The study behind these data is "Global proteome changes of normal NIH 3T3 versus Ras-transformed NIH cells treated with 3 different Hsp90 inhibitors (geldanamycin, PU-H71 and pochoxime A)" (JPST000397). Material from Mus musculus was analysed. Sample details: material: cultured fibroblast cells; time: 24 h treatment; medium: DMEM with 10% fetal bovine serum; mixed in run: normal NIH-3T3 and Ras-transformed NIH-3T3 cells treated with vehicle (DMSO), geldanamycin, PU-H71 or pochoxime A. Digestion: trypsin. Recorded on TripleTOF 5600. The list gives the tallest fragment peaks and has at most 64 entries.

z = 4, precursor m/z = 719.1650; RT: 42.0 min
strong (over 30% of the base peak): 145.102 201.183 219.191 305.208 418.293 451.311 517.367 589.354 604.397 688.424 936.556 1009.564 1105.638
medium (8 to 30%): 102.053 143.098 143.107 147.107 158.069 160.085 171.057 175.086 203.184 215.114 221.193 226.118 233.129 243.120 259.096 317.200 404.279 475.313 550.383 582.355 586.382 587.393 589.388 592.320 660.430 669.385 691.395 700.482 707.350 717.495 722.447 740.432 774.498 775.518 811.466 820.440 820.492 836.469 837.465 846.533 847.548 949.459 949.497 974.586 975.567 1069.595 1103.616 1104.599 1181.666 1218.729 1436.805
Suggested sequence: (itraq8)-VANVPNTSLLVNIPQPTAASMK(itraq8)
Posterior probability: 99%
Monoisotopic mass: 2872.6306 Da
Precursor error: +0.1 ppm
Share of listed intensity explained: 29%
Bonds covered: 11 of 21
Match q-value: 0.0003
From protein: Transcriptional repressor p66 alpha (Gatad2a, Q8CHY6)
Location: 289-310
Taxon: Mus musculus
Neutral mass: 2872.631 Da
Peak annotations: whole tag = 305.208; b1 = 404.279; y1 = 451.311; b2 = 475.313; y2 = 582.355; b3 = 589.354; a4 = 660.430; y3 = 669.385; b4 = 688.424; y4 = 740.432; y5 = 811.466; y13 2+ = 837.465; y7 = 1009.564; b8-H2O = 1069.595